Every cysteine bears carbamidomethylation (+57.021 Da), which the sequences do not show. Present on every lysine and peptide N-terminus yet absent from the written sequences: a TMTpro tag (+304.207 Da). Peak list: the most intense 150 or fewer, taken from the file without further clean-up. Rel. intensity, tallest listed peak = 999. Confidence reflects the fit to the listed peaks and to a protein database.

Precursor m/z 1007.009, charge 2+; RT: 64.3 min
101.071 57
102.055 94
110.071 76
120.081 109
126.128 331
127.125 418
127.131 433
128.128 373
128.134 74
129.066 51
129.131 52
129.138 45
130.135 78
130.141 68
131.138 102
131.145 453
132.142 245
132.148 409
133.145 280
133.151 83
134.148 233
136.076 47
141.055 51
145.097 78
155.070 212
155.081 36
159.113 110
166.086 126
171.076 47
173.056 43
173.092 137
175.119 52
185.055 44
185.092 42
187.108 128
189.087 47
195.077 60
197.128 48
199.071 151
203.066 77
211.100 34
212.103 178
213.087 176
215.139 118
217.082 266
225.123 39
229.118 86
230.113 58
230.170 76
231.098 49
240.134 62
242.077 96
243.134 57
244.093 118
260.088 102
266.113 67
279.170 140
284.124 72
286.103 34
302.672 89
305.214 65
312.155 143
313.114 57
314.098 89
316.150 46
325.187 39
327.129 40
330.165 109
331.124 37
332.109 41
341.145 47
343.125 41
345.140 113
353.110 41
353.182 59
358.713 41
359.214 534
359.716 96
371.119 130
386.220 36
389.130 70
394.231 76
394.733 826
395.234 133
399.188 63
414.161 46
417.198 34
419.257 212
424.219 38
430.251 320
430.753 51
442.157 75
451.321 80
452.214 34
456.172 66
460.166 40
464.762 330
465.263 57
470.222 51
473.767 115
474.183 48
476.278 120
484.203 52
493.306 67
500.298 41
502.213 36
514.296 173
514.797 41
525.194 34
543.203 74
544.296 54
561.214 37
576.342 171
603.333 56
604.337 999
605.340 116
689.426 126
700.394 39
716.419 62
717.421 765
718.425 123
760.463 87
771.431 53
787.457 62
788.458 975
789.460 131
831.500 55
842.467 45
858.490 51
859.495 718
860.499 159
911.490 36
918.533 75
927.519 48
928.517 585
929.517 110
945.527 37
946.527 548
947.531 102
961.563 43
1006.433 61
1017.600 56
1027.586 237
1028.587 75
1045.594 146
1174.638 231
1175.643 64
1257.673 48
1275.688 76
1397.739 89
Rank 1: NGQLAASVETAGDSELF
Estimated confidence: secure, 99%
Not ruled out: -
PTMs: only the fixed ones; Elemental formula: C80[13C]7H138N20[15N]2O32; Calculated monoisotopic mass: 2012.0023 Da; Cleavages seen: 12 of 16; From protein: Fascin (FSCN1, Q16658); Protein positions: 360-376; Species: Homo sapiens; Specificity: one end was not made by the enzyme; Stretches of unproven order: A11-E15
Peak assignments:
y1	166.086
y2	279.170
b1	419.257
b2	476.278
b3	604.337
b4	717.421
b5	788.458
b6	859.495
b7	946.527
b8	1045.594
b9	1174.638
b10	1275.688
b4-17	700.394
b5-17	771.431
b6-17	842.467
b7-18	928.517
b8-18	1027.586
b10-18	1257.673
a3	576.342
a4	689.426
a5	760.463
a6	831.500
a7	918.533
a8	1017.600
int. AG	129.066
int. TA-28	145.097
int. TA-18	155.081
int. SV-28	159.113
int. GD	173.056
int. TA	173.092
int. DS-18	185.055
int. SV	187.108
int. SE-28	189.087
int. SE-18	199.071
int. DS	203.066
int. AAS-18	212.103
int. ET-18	213.087
int. EL-28	215.139
int. SE	217.082
int. EL-18	225.123
int. VE	229.118
int. AAS	230.113
int. ET	231.098
int. GDS-18	242.077
int. EL	243.134
int. AGD	244.093
int. GDS	260.088
int. VET-18	312.155
int. DSE-18	314.098
int. SVE	316.150
int. VET	330.165
int. AGDS	331.124
int. DSE	332.109
int. TAGD	345.140
int. GDSE	389.130
int. SVET	417.198
imm. Q	101.071
imm. E	102.055
imm. F	120.081
cleaved tag	305.214
reporter ion	126.128
reporter ion	127.125
reporter ion	127.131
reporter ion	128.128
reporter ion	128.134
reporter ion	129.131
reporter ion	129.138
reporter ion	130.135
reporter ion	130.141
reporter ion	131.138
reporter ion	131.145
reporter ion	132.142
reporter ion	132.148
reporter ion	133.145
reporter ion	133.151
reporter ion	134.148
b3 13C	605.340
b4 13C	718.425
b5 13C	789.460
b6 13C	860.499
b7-18 13C	929.517
b7 13C	947.531
b8-18 13C	1028.587
b9 13C	1175.643

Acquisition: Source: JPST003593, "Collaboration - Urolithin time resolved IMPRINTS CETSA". Sample origin: Homo sapiens. Experimental condition: strain: HEK293; material: cells; fraction: 2. The proteins had been digested by trypsin. The spectra come from Q Exactive, and fragmentation was by HCD.